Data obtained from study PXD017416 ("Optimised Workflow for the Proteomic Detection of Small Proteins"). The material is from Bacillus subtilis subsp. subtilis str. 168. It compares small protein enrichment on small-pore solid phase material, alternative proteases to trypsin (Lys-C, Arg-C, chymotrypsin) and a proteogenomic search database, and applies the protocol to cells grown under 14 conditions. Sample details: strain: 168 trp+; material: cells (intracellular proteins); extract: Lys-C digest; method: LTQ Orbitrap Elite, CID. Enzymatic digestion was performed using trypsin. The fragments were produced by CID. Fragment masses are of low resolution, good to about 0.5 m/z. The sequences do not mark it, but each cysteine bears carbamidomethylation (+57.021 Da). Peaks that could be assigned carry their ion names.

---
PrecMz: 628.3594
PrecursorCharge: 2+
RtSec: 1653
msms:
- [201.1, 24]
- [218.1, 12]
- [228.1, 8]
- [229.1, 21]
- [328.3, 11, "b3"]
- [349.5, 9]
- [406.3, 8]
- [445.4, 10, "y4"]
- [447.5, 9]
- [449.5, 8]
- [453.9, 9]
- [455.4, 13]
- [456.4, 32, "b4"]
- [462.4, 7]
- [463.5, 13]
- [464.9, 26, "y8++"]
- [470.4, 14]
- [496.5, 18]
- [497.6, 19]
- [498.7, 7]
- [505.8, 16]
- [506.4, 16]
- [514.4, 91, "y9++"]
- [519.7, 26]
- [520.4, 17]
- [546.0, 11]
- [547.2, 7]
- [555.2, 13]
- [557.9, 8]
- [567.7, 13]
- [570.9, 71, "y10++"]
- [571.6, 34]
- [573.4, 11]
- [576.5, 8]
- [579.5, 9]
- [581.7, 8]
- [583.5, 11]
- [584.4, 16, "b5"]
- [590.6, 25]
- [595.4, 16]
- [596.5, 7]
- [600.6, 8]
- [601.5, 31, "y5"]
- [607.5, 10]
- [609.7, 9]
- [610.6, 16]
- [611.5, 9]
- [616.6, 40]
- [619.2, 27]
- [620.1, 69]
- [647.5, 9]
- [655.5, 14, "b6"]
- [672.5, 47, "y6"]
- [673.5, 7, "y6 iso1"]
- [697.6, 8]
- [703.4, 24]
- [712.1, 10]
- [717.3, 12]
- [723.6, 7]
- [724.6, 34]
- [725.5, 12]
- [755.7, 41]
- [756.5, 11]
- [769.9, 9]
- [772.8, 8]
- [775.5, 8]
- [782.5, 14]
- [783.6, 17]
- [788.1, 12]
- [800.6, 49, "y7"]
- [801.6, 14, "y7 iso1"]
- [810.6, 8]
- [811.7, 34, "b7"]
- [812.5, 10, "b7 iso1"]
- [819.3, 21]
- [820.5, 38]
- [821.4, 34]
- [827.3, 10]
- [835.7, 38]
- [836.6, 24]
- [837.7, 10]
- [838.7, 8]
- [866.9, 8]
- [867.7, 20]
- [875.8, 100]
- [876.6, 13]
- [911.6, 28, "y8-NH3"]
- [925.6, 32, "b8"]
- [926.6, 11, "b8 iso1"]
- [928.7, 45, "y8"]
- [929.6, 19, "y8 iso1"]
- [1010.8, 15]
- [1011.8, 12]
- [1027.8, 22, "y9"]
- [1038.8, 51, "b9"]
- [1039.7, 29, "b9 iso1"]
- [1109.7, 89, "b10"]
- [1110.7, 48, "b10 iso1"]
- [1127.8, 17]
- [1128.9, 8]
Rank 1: DIVQQARNLAK
Probability: 99%
Alternatives: none
Mods: none | Elemental formula: C53H94N18O17 | Monoisotopic mass: 1254.7044 Da | Cleavages seen: 10 of 10 | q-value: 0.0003 | Protein match: Uncharacterized protein YmcA (ymcA, O31779) | Position in protein: 8-18 | Protein's organism: Bacillus subtilis | Residues whose order the peaks leave open: none